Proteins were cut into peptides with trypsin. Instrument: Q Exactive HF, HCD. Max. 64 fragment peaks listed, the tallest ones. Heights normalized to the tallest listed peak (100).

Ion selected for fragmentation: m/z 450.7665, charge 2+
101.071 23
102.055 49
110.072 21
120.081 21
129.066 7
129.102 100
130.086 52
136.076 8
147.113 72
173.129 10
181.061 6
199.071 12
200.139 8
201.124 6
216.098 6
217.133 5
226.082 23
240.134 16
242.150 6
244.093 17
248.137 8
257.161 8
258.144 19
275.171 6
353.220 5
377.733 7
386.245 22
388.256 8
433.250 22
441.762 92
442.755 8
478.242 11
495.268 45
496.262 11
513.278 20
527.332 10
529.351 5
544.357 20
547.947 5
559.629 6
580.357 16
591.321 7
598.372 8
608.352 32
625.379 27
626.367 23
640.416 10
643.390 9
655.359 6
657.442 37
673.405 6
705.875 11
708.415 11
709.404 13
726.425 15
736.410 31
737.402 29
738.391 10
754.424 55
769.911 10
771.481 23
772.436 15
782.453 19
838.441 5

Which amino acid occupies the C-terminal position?
Lysine, written K.

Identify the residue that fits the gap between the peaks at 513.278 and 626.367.
Delta = 113.089; match: leucine or isoleucine (L/I) (residue mass 113.084).

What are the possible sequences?
ENLRLQK (prob. 90%); else ENLRIQK (prob. 5%)

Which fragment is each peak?
Q immonium (101.071), a1+ (102.055), y1-H2O+ (129.102), y1-NH3+ (130.086), y1+ (147.113), a2+ (216.098), b2-H2O+ (226.082), internal LQ (242.150), b2+ (244.093), b4-H2O++ (248.137), y2-H2O+ (257.161), y2-NH3+ (258.144), y2+ (275.171), y6-NH3++ (377.733), y6++ (386.245), y3+ (388.256), prec-H2O++ (441.762), b4-H2O+ (495.268), b4+ (513.278), y4-NH3+ (527.332), y4+ (544.357), a5+ (598.372), b5-H2O+ (608.352), b5+ (626.367), y5-NH3+ (640.416), y5+ (657.442), a6+ (726.425), b6-H2O+ (736.410), b6+ (754.424), y6+ (771.481)

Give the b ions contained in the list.
b2, b4, b5 and b6.